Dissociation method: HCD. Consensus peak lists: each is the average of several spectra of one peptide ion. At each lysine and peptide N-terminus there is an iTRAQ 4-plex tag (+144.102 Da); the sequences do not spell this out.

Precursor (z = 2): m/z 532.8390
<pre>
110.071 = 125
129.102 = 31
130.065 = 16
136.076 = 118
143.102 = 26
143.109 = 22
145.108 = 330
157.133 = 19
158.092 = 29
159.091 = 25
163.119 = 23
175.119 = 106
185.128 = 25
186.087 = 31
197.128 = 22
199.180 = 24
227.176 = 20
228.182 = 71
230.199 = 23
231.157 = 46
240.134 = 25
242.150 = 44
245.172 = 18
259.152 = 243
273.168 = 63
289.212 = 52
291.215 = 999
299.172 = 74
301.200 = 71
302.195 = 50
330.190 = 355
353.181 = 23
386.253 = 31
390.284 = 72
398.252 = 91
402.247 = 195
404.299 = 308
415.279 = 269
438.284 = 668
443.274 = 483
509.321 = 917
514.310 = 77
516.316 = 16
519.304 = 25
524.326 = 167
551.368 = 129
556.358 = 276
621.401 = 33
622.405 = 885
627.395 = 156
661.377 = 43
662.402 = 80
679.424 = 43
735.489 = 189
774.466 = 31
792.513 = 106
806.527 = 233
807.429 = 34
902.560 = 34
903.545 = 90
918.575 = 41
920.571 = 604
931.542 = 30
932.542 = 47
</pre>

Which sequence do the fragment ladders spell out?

The precursor is at m/z 532.8390, its charge is 2+, and its neutral mass is 1063.663 Da.

y-ion series, C-terminus onward, starting at 19.018 (water plus a proton):
y1 291.215: +272.197 = K(+144.10)
y2 438.284: +147.069 = F
y3 509.321: +71.037 = A
y4 622.405: +113.084 = L/I
y5 735.489: +113.084 = L/I
y6 806.527: +71.038 = A
What remains between the final y ion and the whole peptide (MH+)? 258.14 = N with the terminal +144.10

b-ion series, N-terminus onward, starting at 1.007 (a proton):
b1 259.152: +258.145 = N with the terminal +144.10
b2 330.190: +71.038 = A
b3 443.274: +113.084 = L/I
b4 556.358: +113.084 = L/I
b5 627.395: +71.037 = A
b6 774.466: +147.071 = F
Subtracting water and the last b ion from MH+: 272.19 = K(+144.10)

Record: peptide NAIIAFK, matched; mass 1063.663 Da, calculated. Caveat: nothing in these steps tells L from I.

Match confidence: 99%
Annotated peaks:
- 291.215: y1
- 509.321: y3
- 622.405: y4
- 438.284: y2
- 443.274: b3
- 330.190: b2
- 145.108: intact tag
- 556.358: b4
- 415.279: a3
- 259.152: b1
- 806.527: y6
- 735.489: y5
- 524.326: parent-NH3^2
- 627.395: b5
- 302.195: a2
- 231.157: a1
- 774.466: b6
- 185.128: int(AI)
- 199.180: int(II-CO)
- 227.176: int(II)
- 157.133: int(AI-CO)